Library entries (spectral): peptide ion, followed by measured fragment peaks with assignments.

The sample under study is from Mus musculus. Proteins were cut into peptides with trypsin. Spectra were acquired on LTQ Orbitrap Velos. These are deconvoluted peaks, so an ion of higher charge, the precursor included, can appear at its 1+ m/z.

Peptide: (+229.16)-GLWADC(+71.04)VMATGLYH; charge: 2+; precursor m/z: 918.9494
103.9425 16
104.0533 46 Imm-M
106.8576 18
110.0714 429 Imm-H
113.6886 14
136.0759 153 Imm-Y
138.3155 18
138.8134 18
145.9931 16
147.0591 101
156.0770 999 y1+
159.0901 20 Imm-W
184.0417 18
212.1040 23
230.1705 81 whole tag
273.1341 29
287.1923 62 b1+
301.1292 80 y2-H2O+
317.4953 15
319.1406 190 y2+
329.2007 23
372.2821 57 a2+
400.2767 154 b2+
421.2264 50
470.7628 42
471.2562 30
473.7377 28
475.7899 18
489.2410 25
558.3615 54 a3+
586.3564 139 b3+
590.2955 29 y5+
657.3949 108 b4+
772.4211 423 b5+
799.9283 16
841.4399 172
870.0353 17
939.1000 17
940.4962 25
946.4646 306 b6+
1017.5387 43 a7+
1045.5374 211 b7+
1149.5941 19
1176.5824 140 b8+
1178.5472 25
1247.6248 41 b9+
1248.6099 29
1272.1266 17
1406.6781 34
Confidence: 0.99

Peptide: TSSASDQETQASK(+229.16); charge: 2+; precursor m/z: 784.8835
101.0725 83 Imm-Q
143.0817 50
148.4554 35
159.0787 114 internal SA
161.0942 148 a2+
171.0784 165 b2-H2O+
189.0898 172 b2+
196.9277 37
203.0698 66 internal SD
204.6539 35
212.1027 45
221.1174 36
228.0995 71 internal SSA-H2O
230.1165 62 internal TQ
230.1730 236 whole tag
240.1004 175
244.0946 90 internal DQ
246.1101 74 internal SSA
256.0941 51
258.1118 511 b3-H2O+
276.1204 65 b3+
283.5393 40
291.1369 39
311.1380 59
327.1310 53
329.1493 208 b4-H2O+
331.1284 114 internal SDQ
341.1458 48
343.1281 84
347.1613 74 b4+
361.1373 66 internal SASD
371.4956 40
376.2807 316 y1+
390.7030 103
424.1763 44
463.3130 866 y2+
482.7202 40
513.2016 83
531.2045 72 b6-H2O+
534.3513 937 y3+
549.2249 67 b6+
566.2661 43
644.3904 48
645.3806 154 y4-NH3+
662.4099 513 y4+
720.6423 36
763.4620 999 y5+
772.2686 38
788.3923 57
856.5106 45
874.4979 70 y6-H2O+
875.4931 90
892.5047 627 y6+
898.6336 49
913.5397 44
1003.5505 98 y7-NH3+
1020.5637 231 y7+
1021.5491 58
1022.7108 57
1135.5898 301 y8+
1183.6005 41
1205.6285 47
1222.6260 296 y9+
1469.6437 54
Confidence: 0.99

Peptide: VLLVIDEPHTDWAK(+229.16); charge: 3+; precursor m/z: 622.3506
103.8083 20
105.0672 16
108.5369 17
110.0716 30 Imm-H
110.6562 17
111.6461 14
120.0814 35
141.2407 16
175.1193 35
185.1654 999 a2+
199.1814 44 internal LL-CO
207.1248 44 internal PH-CO
213.1602 853 b2+
227.1757 58 internal LL
229.1187 32 internal ID
230.1710 62 whole tag
235.1198 155 internal PH
245.0812 24
281.2227 31
326.2444 261 b3+
328.1879 32 internal VID
336.1660 23 internal PHT
341.8421 19
346.1519 21
358.1632 54 internal IDE
376.2778 109 y1+
425.3169 32 b4+
447.3156 146 y2+
451.1953 50 internal PHTD
484.7641 51 y6-H2O++
544.2134 23
589.8602 18
607.8332 17
633.3932 162 y3+
655.3224 34 y9-H2O++
748.4224 234 y4+
761.3960 33 y11-H2O++
808.3456 26
817.9525 50
818.4360 28 y12-NH3++
826.9489 243 y12++
831.4661 27 y5-H2O+
849.4688 392 y5+
883.4871 24 y13++
986.5297 198 y6+
1065.5721 98 y7-H2O+
1083.5826 679 y7+
1194.6136 74 y8-H2O+
1212.6233 55 y8+
1212.6503 18
1327.6492 212 y9+
1328.6792 25
1332.7697 27
1422.7229 67 y10-H2O+
1440.7344 331 y10+
1539.8051 249 y11+
1706.8901 102
1709.8533 22
1863.0208 280
1865.9834 140
2479.3308 72
Confidence: 0.99

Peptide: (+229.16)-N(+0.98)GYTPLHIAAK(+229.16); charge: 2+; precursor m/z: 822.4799
105.5873 39
110.0716 285 Imm-H
133.5278 42
137.1766 34
145.0774 38
152.9014 40
210.1319 111
223.5782 38
230.1710 539 whole tag
248.1816 216
251.1196 34
273.2115 122
345.1986 973 b1+
348.2046 48 internal PLH
376.2764 240 y1+
447.3168 228 y2+
449.2475 62
463.2568 59
481.2890 46
507.2718 72 b7++
518.3513 487 y3+
532.3179 48
565.2836 113 b3+
568.0012 46
601.3902 128
631.4380 370 y4+
638.3369 77 a4+
648.3237 56 b4-H2O+
666.3290 264 b4+
669.3469 53
669.4697 40
768.4994 225 y5+
783.2827 45
800.4633 52
813.4662 83 parent-H2O++
848.4627 114
849.4827 49
853.4472 59
858.5361 65
876.4697 310 b6+
960.6893 39
978.6309 379 y7+
985.5353 62 a7+
1013.5297 183 b7+
1126.6190 87 b8+
1127.5847 53
1197.6465 85 b9+
1257.6669 48
1286.6843 45
1299.7651 455 y10+
1321.1711 41
1321.3414 38
1486.8293 847
1528.2356 48
1601.8463 43
1643.9594 999 parent+
Confidence: 0.99

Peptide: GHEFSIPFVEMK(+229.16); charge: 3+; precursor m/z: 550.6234
104.0532 104 Imm-M
105.3042 30
110.0718 112 Imm-H
116.3496 32
120.0809 127 Imm-F
125.0052 33
145.5100 35
153.4962 37
157.1339 54
158.5968 41
162.3010 33
164.9490 39
167.0830 92
169.1332 36
175.1204 71
195.0886 161 b2+
201.1240 58 internal SI
214.2268 34
217.1345 218 internal PF-CO
229.1182 82 internal VE
230.1711 112 whole tag
243.0804 38
245.1295 224 internal PF
256.1500 66
258.2662 43
263.1583 54
263.6647 63
277.1576 50
303.9803 33
324.1307 161 b3+
344.1977 53 internal PFV
376.2771 588 y1+
384.6911 132 b7++
400.2017 74
426.1783 34
455.7743 38
471.2006 142 b4+
507.3167 730 y2+
523.0443 34
540.2202 150 b5-H2O+
553.3174 93
558.2311 176 b5+
589.3527 107
618.3506 128 y3-H2O+
621.2981 76
635.3629 42
636.3612 999 y3+
643.3230 84 a6+
653.3065 452 b6-H2O+
671.3182 543 b6+
734.4096 116
735.4294 338 y4+
736.3485 72
882.5060 96 y5+
897.4224 66 b8-H2O+
915.4355 162 b8+
916.4515 55
1147.7083 35
Confidence: 0.99